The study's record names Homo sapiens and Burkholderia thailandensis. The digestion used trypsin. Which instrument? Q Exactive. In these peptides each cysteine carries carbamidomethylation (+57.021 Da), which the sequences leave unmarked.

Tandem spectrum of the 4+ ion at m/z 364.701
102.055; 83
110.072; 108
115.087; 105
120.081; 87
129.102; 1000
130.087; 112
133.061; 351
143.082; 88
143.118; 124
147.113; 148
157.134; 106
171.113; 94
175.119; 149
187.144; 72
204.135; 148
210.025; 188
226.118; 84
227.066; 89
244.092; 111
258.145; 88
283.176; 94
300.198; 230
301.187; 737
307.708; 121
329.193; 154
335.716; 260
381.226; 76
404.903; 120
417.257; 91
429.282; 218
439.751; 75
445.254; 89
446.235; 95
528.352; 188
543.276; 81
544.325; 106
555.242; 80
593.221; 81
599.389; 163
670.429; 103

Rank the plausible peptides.
DQADKEVAAVKPGK
Confidence: very strong, 99%

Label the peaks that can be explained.
147.113	y1
204.135	y2
301.187	y3
429.282	y4
528.352	y5
599.389	y6
300.198	y6 2+
670.429	y7
335.716	y7 2+
381.226	y11 3+
404.903	y12 3+
244.092	b2
129.102	y1-H2O
130.087	y1-NH3
283.176	y3-H2O
227.066	b2-NH3
115.087	internal AA-CO
143.082	internal AA
143.118	internal VA-CO
171.113	internal VA
258.145	internal KE
102.055	E immonium